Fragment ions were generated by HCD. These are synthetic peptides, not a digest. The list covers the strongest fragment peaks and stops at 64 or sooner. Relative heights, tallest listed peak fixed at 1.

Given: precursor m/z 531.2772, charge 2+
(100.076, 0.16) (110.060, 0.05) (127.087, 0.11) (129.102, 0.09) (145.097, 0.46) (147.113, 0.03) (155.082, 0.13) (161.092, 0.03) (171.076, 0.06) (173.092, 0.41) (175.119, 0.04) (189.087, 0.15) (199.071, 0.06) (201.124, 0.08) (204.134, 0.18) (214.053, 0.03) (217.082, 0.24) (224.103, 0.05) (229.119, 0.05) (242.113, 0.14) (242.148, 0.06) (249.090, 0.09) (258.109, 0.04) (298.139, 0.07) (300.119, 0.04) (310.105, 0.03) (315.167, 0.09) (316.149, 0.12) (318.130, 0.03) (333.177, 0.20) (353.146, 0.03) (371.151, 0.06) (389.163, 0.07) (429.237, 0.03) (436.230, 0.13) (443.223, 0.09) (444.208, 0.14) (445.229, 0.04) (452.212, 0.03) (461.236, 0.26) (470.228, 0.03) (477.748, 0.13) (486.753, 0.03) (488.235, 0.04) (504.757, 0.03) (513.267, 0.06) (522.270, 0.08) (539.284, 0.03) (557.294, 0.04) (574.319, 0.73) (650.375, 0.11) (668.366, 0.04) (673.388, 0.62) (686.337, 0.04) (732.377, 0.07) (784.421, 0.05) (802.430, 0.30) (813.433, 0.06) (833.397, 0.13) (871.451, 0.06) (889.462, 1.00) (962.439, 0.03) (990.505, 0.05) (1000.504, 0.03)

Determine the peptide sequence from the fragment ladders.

The neutral mass of the precursor (m/z 531.2772, 2+) is 1060.540 Da.

y-ion series, C-terminus onward, starting at 19.018 (water plus a proton):
y1 147.113: +128.095 = K
y2 204.134: +57.021 = G
y3 333.177: +129.043 = E
y4 461.236: +128.059 = Q
y5 574.319: +113.083 = L/I
y6 673.388: +99.069 = V
y7 802.430: +129.042 = E
y8 889.462: +87.032 = S
y9 990.505: +101.043 = T
Beyond the last y ion, up to the whole peptide (MH+): 71.04 = A

Take a proton (1.007) as the start and read the b series from the N-terminus:
b2 173.092: +172.085 = a gap (could be A + T, in either order)
b4 389.163: +216.071 = a gap (could be D + T, or E + S, in either order)
b5 488.235: +99.072 = V

The spectrum is assigned to ATSEVLQEGK, calculated mass 1060.540 Da. Caveat: nothing in these steps tells L from I.

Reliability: 99%
Marked peaks: 889.462 (y8), 574.319 (y5), 673.388 (y6), 145.097 (a2), 173.092 (b2), 802.430 (y7), 461.236 (y4), 217.082 (internal SE), 333.177 (y3), 204.134 (y2), 189.087 (internal TS), 242.113 (b3-H2O), 444.208 (y4-NH3), 436.230 (y8-H2O^2+), 155.082 (b2-H2O), 316.149 (y3-NH3), 129.102 (y1-H2O), 443.223 (y4-H2O), 315.167 (y3-H2O), 522.270 (prec-H2O^2+), 201.124 (internal EV-CO), 389.163 (b4), 171.076 (internal TS-H2O), 242.148 (internal LQ), 199.071 (internal SE-H2O), 871.451 (y8-H2O), 990.505 (y9), 229.119 (internal EV), 784.421 (y7-H2O), 258.109 (internal QE), 488.235 (b5), 557.294 (y5-NH3), 300.119 (internal TSE-H2O), 318.130 (internal TSE), 470.228 (b5-H2O), 486.753 (y9-H2O^2+), 429.237 (internal SEVL), 147.113 (y1), 161.092 (internal TS-CO)